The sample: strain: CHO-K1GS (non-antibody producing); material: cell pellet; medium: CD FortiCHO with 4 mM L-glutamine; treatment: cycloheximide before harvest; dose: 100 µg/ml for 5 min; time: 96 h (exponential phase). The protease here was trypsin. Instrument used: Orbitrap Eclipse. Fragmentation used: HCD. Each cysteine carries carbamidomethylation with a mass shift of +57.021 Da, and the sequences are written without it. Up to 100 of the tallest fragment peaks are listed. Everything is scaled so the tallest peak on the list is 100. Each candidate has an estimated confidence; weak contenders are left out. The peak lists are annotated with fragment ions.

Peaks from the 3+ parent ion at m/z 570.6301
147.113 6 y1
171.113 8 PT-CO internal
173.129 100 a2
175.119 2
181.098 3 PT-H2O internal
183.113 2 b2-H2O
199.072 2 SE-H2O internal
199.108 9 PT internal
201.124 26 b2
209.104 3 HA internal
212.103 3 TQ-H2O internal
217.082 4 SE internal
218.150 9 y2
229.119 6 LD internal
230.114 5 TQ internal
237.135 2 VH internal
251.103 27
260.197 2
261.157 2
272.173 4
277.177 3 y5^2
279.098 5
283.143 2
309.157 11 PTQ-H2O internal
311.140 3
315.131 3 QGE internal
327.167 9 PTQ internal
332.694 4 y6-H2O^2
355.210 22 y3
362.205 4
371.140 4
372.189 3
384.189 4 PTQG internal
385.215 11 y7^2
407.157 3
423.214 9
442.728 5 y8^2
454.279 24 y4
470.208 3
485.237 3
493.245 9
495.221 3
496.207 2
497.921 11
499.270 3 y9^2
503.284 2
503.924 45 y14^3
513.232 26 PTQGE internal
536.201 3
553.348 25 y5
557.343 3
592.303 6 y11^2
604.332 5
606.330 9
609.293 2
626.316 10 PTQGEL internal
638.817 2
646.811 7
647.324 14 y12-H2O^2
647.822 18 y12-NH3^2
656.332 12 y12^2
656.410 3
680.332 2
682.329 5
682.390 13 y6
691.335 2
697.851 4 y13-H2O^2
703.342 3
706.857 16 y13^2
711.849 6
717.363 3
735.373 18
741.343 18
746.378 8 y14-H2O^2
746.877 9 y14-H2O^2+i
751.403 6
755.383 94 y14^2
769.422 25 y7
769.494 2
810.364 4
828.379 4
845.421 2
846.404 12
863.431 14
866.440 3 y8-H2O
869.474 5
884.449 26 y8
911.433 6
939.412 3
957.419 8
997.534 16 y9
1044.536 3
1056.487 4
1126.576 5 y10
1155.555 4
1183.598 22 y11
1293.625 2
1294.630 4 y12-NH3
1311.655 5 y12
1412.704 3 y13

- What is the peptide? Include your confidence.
  SLPTQGELDSEVVHAK
Confidence in the match: 99%
Likely co-fragmented peptide: DYQELMNTK, charge 2, m/z 571.26; its peaks: b2 279.098, y3 362.205, b3 407.157, y4 493.245, b4 536.201, y5 606.330, y6 735.373, y7 863.431